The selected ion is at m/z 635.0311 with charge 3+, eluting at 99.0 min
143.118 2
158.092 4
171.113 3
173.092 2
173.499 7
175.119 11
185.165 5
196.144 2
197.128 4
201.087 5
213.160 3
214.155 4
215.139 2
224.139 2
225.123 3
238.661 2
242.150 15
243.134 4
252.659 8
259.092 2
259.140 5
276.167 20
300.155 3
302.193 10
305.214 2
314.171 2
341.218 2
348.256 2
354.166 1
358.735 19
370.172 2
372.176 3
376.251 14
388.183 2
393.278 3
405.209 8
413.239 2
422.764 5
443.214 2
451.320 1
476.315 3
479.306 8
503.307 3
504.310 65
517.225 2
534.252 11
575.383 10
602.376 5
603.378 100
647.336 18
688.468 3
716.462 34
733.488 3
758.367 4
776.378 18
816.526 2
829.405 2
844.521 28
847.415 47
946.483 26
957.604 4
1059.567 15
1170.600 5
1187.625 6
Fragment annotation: y1 = 175.119 | y2 = 276.167 | y3 = 405.209 | y4 = 534.252 | y5 = 647.336 | y6 = 776.378 | y7 = 847.415 | y8 = 946.483 | y9 = 1059.567 | y10 = 1187.625 | b1 = 376.251 | b2 = 504.310 | b3 = 603.378 | b4 = 716.462 | b5 = 844.521 | b6 = 957.604 | y1-NH3 = 158.092 | y2-NH3 = 259.140 | y3-NH3 = 388.183 | y4-NH3 = 517.225 | y6-H2O = 758.367 | y7-H2O = 829.405 | y10-NH3 = 1170.600 | a1 = 348.256 | a2 = 476.315 | a3 = 575.383 | a4 = 688.468 | a5 = 816.526 | VA-CO internal = 143.118 | VA internal = 171.113 | AE-CO internal = 173.092 | VL-CO internal = 185.165 | AE internal = 201.087 | VL internal = 213.160 | LQ-CO internal = 214.155 | EL-CO internal = 215.139 | EL-H2O internal = 225.123 | LQ internal = 242.150 | EL internal = 243.134 | EE internal = 259.092 | VAE internal = 300.155 | AEL internal = 314.171 | QVL internal = 341.218 | ELE-H2O internal = 354.166 | ELE internal = 372.176 | LVAE internal = 413.239 | AELE internal = 443.214 | whole tag = 305.214
ID: (tmtpro)-AQVLQLVAELEETR (prob. 99%)
PTMs: a TMTpro tag on the N-terminus
Error: -1.7 ppm
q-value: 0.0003
Protein: Coiled-coil domain containing 136 (Ccdc136, D4AAR7)
Protein positions: 175-188
Taxon: Rattus norvegicus
Order not shown by the fragments: none

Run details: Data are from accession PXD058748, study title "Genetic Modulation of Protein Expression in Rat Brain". Derived from Rattus norvegicus. Conditions of this sample: material: whole brain. Cleavage enzyme: trypsin. Instrument and fragmentation method: Orbitrap Fusion, HCD.